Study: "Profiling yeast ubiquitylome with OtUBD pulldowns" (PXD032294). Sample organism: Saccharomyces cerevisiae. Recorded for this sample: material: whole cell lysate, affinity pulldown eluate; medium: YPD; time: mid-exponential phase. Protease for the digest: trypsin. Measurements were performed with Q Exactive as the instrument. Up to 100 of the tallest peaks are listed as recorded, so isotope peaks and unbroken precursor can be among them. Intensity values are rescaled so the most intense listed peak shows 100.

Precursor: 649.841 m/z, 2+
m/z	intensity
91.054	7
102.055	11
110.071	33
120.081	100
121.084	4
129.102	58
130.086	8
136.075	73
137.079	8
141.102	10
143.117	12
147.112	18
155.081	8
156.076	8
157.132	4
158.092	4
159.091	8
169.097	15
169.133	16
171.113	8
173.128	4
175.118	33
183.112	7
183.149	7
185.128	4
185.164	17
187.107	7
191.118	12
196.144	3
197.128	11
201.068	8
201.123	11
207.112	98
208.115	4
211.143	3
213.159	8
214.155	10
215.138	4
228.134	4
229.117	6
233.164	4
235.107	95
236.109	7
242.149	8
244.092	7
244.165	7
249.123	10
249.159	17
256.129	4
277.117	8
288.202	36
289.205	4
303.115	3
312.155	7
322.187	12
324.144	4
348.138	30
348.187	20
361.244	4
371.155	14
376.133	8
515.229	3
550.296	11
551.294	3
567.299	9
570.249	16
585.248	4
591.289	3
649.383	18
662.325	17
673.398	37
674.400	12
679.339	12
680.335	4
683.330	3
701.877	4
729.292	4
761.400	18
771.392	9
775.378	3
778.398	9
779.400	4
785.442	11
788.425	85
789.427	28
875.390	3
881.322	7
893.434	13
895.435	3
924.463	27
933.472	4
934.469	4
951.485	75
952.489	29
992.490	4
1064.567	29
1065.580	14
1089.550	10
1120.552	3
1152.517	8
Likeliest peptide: SFLYN[+0.9840]GTNIIR (0.99)
Modified residues: deamidation on N5; Molecular formula: C59H91N15O18; Matched intensity: 53%; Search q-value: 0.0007; Taxon: Saccharomyces cerevisiae; Order taken from the database: S1-F2, G6-I9
Peak assignments:
y1 175.118
y2 288.202
y6 673.398
y7 788.425
y8 951.485
y9 1064.567
b2 235.107
b3 348.187
y1-NH3 158.092
y7-NH3 771.392
y8-H2O 933.472
y8-NH3 934.469
a2 207.112
int. NI 228.134
immonium F 120.081
immonium Y 136.075
immonium F isotope 121.084
immonium Y isotope 137.079
a2 isotope 208.115
b2 isotope 236.109
y2 isotope 289.205
y6 isotope 674.400
y7 isotope 789.427
y8 isotope 952.489
y9 isotope 1065.580